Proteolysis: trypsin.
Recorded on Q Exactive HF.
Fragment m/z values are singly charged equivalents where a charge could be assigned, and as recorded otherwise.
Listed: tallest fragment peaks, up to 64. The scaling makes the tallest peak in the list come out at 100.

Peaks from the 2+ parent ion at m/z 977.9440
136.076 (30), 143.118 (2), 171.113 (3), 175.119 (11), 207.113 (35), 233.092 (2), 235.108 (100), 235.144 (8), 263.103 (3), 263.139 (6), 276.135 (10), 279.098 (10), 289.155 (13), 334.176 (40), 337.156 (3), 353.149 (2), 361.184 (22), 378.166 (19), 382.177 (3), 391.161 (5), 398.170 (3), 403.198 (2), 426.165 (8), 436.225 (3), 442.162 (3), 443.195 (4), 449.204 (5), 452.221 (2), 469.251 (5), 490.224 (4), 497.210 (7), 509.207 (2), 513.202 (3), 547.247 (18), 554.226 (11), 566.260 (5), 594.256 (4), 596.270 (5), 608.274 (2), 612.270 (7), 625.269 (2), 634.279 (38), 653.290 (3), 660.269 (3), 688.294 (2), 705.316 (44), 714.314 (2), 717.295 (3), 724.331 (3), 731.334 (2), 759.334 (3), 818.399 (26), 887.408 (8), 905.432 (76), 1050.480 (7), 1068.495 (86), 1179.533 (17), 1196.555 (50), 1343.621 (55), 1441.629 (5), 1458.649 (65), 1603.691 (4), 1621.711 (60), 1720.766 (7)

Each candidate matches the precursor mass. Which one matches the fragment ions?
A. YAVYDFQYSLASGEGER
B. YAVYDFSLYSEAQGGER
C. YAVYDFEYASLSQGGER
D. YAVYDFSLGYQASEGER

Answer: A
Matched b and y ions: 18 for A, 11 for B, 11 for C and 13 for D.

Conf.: 99%
Interpreted peaks: 136.076 immonium Y, 143.118 internal AV-CO, 171.113 internal AV, 175.119 y1, 207.113 a2, 235.108 b2, 235.144 internal VY-CO, 263.103 internal DF, 263.139 internal VY, 276.135 internal FQ, 279.098 internal YD, 334.176 b3, 361.184 y3, 378.166 internal VYD, 391.161 internal DFQ, 426.165 internal YDF, 449.204 internal AVYD, 490.224 y4, 547.247 y5, 554.226 internal YDFQ, 594.256 b5-H2O, 612.270 b5, 634.279 y6, 688.294 y7-NH3, 705.316 y7, 759.334 b6, 818.399 y8, 905.432 y9, 1050.480 y10-H2O, 1068.495 y10, 1179.533 y11-NH3, 1196.555 y11, 1343.621 y12, 1441.629 y13-NH3, 1458.649 y13, 1603.691 y14-H2O, 1621.711 y14, 1720.766 y15